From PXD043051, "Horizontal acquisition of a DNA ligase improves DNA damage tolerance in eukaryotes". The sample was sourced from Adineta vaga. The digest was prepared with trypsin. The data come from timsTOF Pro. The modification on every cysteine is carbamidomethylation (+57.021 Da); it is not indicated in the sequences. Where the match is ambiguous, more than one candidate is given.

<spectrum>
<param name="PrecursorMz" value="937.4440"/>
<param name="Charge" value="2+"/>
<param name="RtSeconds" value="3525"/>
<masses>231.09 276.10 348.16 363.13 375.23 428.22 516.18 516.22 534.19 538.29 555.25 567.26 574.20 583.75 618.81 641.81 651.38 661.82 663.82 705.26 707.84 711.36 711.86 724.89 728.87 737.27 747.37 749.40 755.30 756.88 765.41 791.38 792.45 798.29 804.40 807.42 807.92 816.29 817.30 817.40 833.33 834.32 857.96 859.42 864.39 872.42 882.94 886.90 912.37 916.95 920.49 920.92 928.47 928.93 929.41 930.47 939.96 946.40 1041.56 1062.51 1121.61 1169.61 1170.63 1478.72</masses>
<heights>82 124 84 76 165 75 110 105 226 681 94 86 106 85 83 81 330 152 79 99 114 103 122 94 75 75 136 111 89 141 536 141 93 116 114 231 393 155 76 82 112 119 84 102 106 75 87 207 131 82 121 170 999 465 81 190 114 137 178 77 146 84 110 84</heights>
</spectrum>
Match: SGMSGNGNQIYNLYN(deam)LK
Confidence in the match: 80%
Close rivals: other (20%)
Precursor neutral mass: 1872.873 Da
Annotation: 375.23 -> y3, 538.29 -> y4, 651.38 -> y5, 765.41 -> y6, 928.47 -> y7, 1041.56 -> y8, 1169.61 -> y9, 276.10 -> b3, 363.13 -> b4, 534.19 -> b6, 705.26 -> b8, 833.33 -> b9, 946.40 -> b10, 791.38 -> y14-NH3^2+, 516.18 -> b6-H2O, 574.20 -> b7-NH3, 816.29 -> b9-NH3, 928.93 -> precursor-NH3^2+